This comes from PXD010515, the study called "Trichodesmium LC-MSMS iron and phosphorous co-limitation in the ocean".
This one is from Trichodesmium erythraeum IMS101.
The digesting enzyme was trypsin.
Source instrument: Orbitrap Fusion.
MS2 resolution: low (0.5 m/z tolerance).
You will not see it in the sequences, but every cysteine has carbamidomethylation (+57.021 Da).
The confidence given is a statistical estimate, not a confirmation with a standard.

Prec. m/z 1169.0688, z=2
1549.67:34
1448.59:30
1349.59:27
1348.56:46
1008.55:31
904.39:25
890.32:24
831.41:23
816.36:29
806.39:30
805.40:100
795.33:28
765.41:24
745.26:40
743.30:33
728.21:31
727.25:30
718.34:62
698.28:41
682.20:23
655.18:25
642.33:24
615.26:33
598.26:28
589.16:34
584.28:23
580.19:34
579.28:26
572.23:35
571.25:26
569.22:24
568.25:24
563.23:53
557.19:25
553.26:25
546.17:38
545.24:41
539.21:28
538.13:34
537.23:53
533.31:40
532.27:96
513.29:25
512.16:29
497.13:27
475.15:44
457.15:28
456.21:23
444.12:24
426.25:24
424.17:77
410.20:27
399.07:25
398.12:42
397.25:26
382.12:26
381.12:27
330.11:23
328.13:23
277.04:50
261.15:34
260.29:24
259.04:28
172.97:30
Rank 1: M[Oxidation]ESQALLTVGEEEVSWGQSLK [99%]
Monoisotopic mass: 2336.1206 Da | Protein match: peptidylprolyl isomerase (Tery_3559, Q10YN0) | Organism: Trichodesmium erythraeum
Ions assigned:
1549.67:34 ?
1448.59:30 ?
1349.59:27 y12 M+1
1348.56:46 y12
1008.55:31 ?
904.39:25 y8
890.32:24 b8
831.41:23 y15^2
816.36:29 ?
806.39:30 y7 M+1
805.40:100 y7
795.33:28 ?
765.41:24 ?
745.26:40 ?
743.30:33 ?
728.21:31 ?
727.25:30 ?
718.34:62 y6
698.28:41 ?
682.20:23 ?
655.18:25 ?
642.33:24 ?
615.26:33 ?
598.26:28 ?
589.16:34 ?
584.28:23 ?
580.19:34 ?
579.28:26 ?
572.23:35 ?
571.25:26 ?
569.22:24 ?
568.25:24 ?
563.23:53 b5
557.19:25 ?
553.26:25 ?
546.17:38 ?
545.24:41 b5-H2O
539.21:28 ?
538.13:34 ?
537.23:53 ?
533.31:40 y5 M+1
532.27:96 y5
513.29:25 ?
512.16:29 ?
497.13:27 ?
475.15:44 y4 or b4-NH3
457.15:28 y4-H2O
456.21:23 ?
444.12:24 ?
426.25:24 ?
424.17:77 ?
410.20:27 ?
399.07:25 ?
398.12:42 ?
397.25:26 ?
382.12:26 ?
381.12:27 ?
330.11:23 y3-NH3
328.13:23 ?
277.04:50 b2
261.15:34 ?
260.29:24 ?
259.04:28 b2-H2O
172.97:30 ?